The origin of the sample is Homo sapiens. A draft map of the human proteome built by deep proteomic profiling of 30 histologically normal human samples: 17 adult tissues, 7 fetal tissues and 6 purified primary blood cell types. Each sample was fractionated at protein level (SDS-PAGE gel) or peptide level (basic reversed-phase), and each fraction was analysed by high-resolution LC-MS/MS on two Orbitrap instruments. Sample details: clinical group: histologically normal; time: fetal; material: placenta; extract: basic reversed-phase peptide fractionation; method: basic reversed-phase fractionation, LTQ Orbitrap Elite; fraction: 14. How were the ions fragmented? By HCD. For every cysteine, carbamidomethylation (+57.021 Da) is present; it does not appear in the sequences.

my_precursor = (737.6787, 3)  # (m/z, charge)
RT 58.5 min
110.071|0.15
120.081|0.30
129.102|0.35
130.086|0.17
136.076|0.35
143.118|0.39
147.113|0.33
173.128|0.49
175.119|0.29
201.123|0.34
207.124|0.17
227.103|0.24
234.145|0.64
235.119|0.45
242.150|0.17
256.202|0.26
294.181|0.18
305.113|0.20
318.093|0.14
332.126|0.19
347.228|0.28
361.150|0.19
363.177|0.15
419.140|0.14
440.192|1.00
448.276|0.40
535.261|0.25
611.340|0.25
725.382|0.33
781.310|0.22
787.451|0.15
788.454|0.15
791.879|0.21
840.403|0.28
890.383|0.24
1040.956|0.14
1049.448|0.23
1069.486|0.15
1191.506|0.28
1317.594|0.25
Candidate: ISDDTPHQSYDNLNYTLSK - firm
Modifications: none
Elemental formula: C95H143N25O36
Share of listed intensity explained: 46%
Bond coverage: 9 of 18
Source protein: 3 beta-hydroxysteroid dehydrogenase/Delta 5-->4-isomerase type 1 (HSD3B1, P14060)
Location: 256-274
Order not shown by the fragments: I1-S2, D3-T5, H7-L13
Fragment ions: y1 at 147.113, y2 at 234.145, y3 at 347.228, y4 at 448.276, y5 at 611.340, y6 at 725.382, y13^2 at 791.879, y14^2 at 840.403, b2 at 201.123, y1-H2O at 129.102, y1-NH3 at 130.086, y18-NH3^2 at 1040.956, a2 at 173.128, SDD internal at 318.093, PHQ internal at 363.177, SDDT internal at 419.140, imm H at 110.071, imm Y at 136.076